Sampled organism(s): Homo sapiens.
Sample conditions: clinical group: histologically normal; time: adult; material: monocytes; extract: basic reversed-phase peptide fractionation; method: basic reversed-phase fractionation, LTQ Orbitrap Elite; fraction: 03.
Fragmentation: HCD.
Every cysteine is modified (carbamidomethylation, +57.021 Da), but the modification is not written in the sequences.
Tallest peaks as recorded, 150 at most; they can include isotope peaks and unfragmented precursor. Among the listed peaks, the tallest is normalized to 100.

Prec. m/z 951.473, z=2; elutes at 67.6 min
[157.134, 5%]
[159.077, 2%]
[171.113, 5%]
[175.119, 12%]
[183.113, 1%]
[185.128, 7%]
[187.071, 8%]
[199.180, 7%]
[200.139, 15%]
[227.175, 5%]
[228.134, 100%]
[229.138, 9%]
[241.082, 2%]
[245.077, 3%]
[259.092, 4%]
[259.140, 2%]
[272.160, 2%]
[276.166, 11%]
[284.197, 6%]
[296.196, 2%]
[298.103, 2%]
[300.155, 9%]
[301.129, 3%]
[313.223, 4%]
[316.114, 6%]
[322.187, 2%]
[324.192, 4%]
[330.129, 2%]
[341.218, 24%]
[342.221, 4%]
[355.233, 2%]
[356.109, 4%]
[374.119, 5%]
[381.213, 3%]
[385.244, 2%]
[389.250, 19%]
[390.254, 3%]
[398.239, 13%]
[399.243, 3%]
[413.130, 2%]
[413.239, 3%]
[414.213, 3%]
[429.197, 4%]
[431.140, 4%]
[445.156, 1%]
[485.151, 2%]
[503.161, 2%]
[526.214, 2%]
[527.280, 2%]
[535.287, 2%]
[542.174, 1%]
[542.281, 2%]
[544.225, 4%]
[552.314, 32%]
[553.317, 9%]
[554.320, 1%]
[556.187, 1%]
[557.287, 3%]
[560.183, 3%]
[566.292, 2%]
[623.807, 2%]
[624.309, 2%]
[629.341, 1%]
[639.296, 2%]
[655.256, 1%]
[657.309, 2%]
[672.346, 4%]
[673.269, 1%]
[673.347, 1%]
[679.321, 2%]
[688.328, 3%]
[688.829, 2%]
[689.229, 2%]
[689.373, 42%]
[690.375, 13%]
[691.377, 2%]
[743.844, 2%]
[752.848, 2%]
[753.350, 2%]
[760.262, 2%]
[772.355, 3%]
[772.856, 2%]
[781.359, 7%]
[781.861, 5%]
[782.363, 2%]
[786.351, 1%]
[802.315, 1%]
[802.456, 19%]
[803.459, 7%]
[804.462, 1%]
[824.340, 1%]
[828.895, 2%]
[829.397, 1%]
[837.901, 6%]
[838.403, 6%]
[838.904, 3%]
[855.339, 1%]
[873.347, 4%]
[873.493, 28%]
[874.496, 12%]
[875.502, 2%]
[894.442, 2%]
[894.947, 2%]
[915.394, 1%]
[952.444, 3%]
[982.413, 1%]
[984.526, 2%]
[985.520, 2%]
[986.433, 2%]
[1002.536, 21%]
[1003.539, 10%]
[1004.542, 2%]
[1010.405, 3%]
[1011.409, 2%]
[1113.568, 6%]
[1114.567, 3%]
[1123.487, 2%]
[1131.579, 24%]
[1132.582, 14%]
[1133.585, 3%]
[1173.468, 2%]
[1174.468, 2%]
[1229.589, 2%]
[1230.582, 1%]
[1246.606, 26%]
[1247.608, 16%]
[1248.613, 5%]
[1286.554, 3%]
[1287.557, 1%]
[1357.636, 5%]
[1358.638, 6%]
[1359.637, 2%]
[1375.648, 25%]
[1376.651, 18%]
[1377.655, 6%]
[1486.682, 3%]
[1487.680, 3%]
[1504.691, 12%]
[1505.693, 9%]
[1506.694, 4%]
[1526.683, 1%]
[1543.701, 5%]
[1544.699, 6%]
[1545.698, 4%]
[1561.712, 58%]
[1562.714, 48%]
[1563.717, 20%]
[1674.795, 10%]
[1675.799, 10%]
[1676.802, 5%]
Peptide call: (carb)-ALLGEEDEEALHYLTR [0.90]
PTMs: carbamylation on the N-terminus
Matched intensity: 92%
Taxon: Homo sapiens
Marked peaks:
| m/z | ion |
|---|---|
| 157.13 | internal AL-28 |
| 159.08 | internal GE-28 |
| 171.11 | internal LG |
| 175.12 | y1 |
| 185.13 | internal AL |
| 187.07 | internal GE |
| 199.18 | internal LL-28 |
| 200.14 | a2 |
| 227.18 | internal LL |
| 228.13 | b2 |
| 229.14 | b2 M+1 |
| 241.08 | internal EE-18 |
| 245.08 | internal ED |
| 259.09 | internal EE |
| 259.14 | y2-17 |
| 276.17 | y2 |
| 284.20 | internal LLG |
| 298.10 | internal GEE-18 |
| 300.16 | internal LGE |
| 301.13 | internal HY |
| 313.22 | a3 |
| 316.11 | internal GEE |
| 322.19 | internal ALH |
| 330.13 | internal EEA |
| 341.22 | b3 |
| 342.22 | b3 M+1 |
| 356.11 | internal EED-18 |
| 374.12 | internal EED |
| 389.25 | y3 |
| 390.25 | y3 M+1 |
| 398.24 | b4 |
| 399.24 | b4 M+1 |
| 413.24 | internal LLGE |
| 414.21 | internal LHY |
| 429.20 | internal LGEE |
| 431.14 | internal GEED |
| 445.16 | internal DEEA |
| 503.16 | internal EEDE |
| 527.28 | b5 |
| 535.29 | y4-17 |
| 552.31 | y4 |
| 553.32 | y4 M+1 |
| 554.32 | y4 M+2 |
| 557.29 | y9-18^2 |
| 566.29 | y9^2 |
| 623.81 | y10^2 |
| 624.31 | y10^2 M+1 |
| 672.35 | y5-17 |
| 673.35 | y5-17 M+1 |
| 679.32 | y11-18^2 |
| 688.33 | y11^2 |
| 688.83 | y11^2 M+1 |
| 689.37 | y5 |
| 690.38 | y5 M+1 |
| 691.38 | y5 M+2 |
| 743.84 | y12-18^2 |
| 752.85 | y12^2 |
| 753.35 | y12^2 M+1 |
| 772.36 | y13-18^2 |
| 772.86 | y13-18^2 M+1 |
| 781.36 | y13^2 |
| 781.86 | y13^2 M+1 |
| 782.36 | y13^2 M+2 |
| 802.46 | y6 |
| 803.46 | y6 M+1 |
| 804.46 | y6 M+2 |
| 828.90 | y14-18^2 |
| 829.40 | y14-18^2 M+1 |
| 837.90 | y14^2 |
| 838.40 | y14^2 M+1 |
| 838.90 | y14^2 M+2 |
| 873.49 | y7 |
| 874.50 | y7 M+1 |
| 875.50 | y7 M+2 |
| 894.44 | y15^2 |
| 894.95 | y15^2 M+1 |
| 984.53 | y8-18 |
| 1002.54 | y8 |
| 1003.54 | y8 M+1 |
| 1004.54 | y8 M+2 |
| 1113.57 | y9-18 |
| 1114.57 | y9-18 M+1 |
| 1131.58 | y9 |
| 1132.58 | y9 M+1 |
| 1133.59 | y9 M+2 |
| 1229.59 | y10-17 |
| 1230.58 | y10-17 M+1 |
| 1246.61 | y10 |
| 1247.61 | y10 M+1 |
| 1248.61 | y10 M+2 |
| 1357.64 | y11-18 |
| 1358.64 | y11-18 M+1 |
| 1359.64 | y11-18 M+2 |
| 1375.65 | y11 |
| 1376.65 | y11 M+1 |
| 1377.66 | y11 M+2 |
| 1486.68 | y12-18 |
| 1487.68 | y12-18 M+1 |
| 1504.69 | y12 |
| 1505.69 | y12 M+1 |
| 1506.69 | y12 M+2 |
| 1543.70 | y13-18 |
| 1544.70 | y13-18 M+1 |
| 1545.70 | y13-18 M+2 |
| 1561.71 | y13 |
| 1562.71 | y13 M+1 |
| 1563.72 | y13 M+2 |
| 1674.80 | y14 |
| 1675.80 | y14 M+1 |
| 1676.80 | y14 M+2 |